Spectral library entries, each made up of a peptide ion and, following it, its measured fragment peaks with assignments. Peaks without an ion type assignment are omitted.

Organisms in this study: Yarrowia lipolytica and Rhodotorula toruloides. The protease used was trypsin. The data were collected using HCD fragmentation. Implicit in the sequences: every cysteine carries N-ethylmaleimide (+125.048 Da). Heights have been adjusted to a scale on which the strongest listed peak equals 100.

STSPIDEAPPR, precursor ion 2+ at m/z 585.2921
157.096 (6) internal SP-CO, 161.091 (8) a2, 171.075 (20) b2-H2O, 175.118 (6) y1, 183.148 (17) internal PI-CO, 185.091 (6) internal SP, 189.086 (11) b2, 211.143 (8) internal PI,
258.108 (23) b3-H2O, 272.171 (4) y2, 280.164 (3) internal SPI-H2O, 298.175 (6) internal SPI, 326.171 (9) internal PID, 352.197 (5) y3-NH3, 369.224 (40) y3, 413.204 (4) internal SPID,
440.260 (29) y4, 447.737 (100) y8 2+, 455.216 (4) internal PIDE, 482.247 (36) y9-H2O 2+, 491.253 (42) y9 2+, 526.253 (4) internal PIDEA, 551.294 (3) y5-H2O, 569.304 (21) y5,
576.287 (5) p-H2O 2+, 684.331 (69) y6, 783.345 (4) b8-H2O, 797.414 (24) y7, 894.467 (73) y8, 981.499 (39) y9
Confidence in the match: 99%

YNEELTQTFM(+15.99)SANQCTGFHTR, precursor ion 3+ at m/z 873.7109
120.079 (7) Imm-F, 136.074 (77) Imm-Y, 175.117 (7) y1, 230.112 (10) internal TQ, 244.091 (13) internal NE, 250.117 (8) a2, 259.091 (9) internal EE, 261.085 (22) b2-NH3,
276.165 (16) y2, 278.112 (57) b2, 331.160 (5) internal TQT, 354.162 (4) internal EEL-H2O, 372.176 (5) internal EEL, 373.134 (15) internal NEE, 379.159 (6) a3, 390.128 (14) b3-NH3,
396.155 (4) internal TFM(+15.99), 407.154 (23) b3, 413.223 (19) y3, 486.216 (6) internal NEEL, 508.201 (4) a4, 519.170 (15) b4-NH3, 529.227 (4) y8-NH3 2+, 536.198 (20) b4,
560.297 (5) y4, 594.762 (10) y9 2+, 617.312 (16) y5, 621.286 (7) a5, 649.280 (10) b5, 664.791 (4) y11-H2O 2+, 673.794 (9) y11 2+, 715.312 (8) y12-CH4SO 2+,
718.362 (18) y6, 732.315 (4) b6-H2O, 747.314 (21) y12 2+, 750.331 (4) b6, 788.849 (10) y13-CH4SO 2+, 820.848 (27) y13 2+, 839.373 (9) y14-CH4SO 2+, 867.700 (4) p-H2O 3+,
871.373 (45) y14 2+, 903.401 (5) y15-CH4SO 2+, 926.394 (13) y15-H2O 2+, 926.888 (17) y15-NH3 2+, 935.401 (38) y15 2+, 946.415 (38) y7, 953.925 (21) y16-CH4SO 2+, 961.417 (5) b8-H2O,
976.924 (14) y16-H2O 2+, 979.441 (4) b8, 985.925 (100) y16 2+, 1010.466 (13) y17-CH4SO 2+, 1033.462 (12) y17-H2O 2+, 1042.467 (58) y17 2+, 1074.475 (24) y8, 1074.994 (11) y18-CH4SO 2+,
1097.984 (10) y18-H2O 2+, 1106.990 (41) y18 2+, 1139.509 (12) y19-CH4SO 2+, 1162.502 (15) y19-H2O 2+, 1171.507 (72) y19 2+, 1188.518 (47) y9, 1196.534 (4) y20-CH4SO 2+, 1219.519 (5) y20-H2O 2+,
1228.531 (19) y20 2+, 1259.556 (20) y10, 1346.587 (44) y11, 1429.619 (8) y12-CH4SO, 1493.625 (19) y12, 1640.691 (10) y13, 1677.735 (4) y14-CH4SO, 1741.734 (8) y14
Confidence in the match: 99%

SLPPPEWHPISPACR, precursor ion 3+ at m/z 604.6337
110.071 (7) Imm-H, 173.129 (20) a2, 175.119 (9) y1, 201.124 (10) b2, 434.724 (18) y7 2+, 505.583 (24) y12 3+, 537.935 (100) y13 3+, 571.268 (4) y4,
658.302 (10) y5, 709.349 (27) y11 2+, 757.872 (48) y12 2+, 806.400 (57) y13 2+, 868.440 (17) y7
Confidence in the match: 99%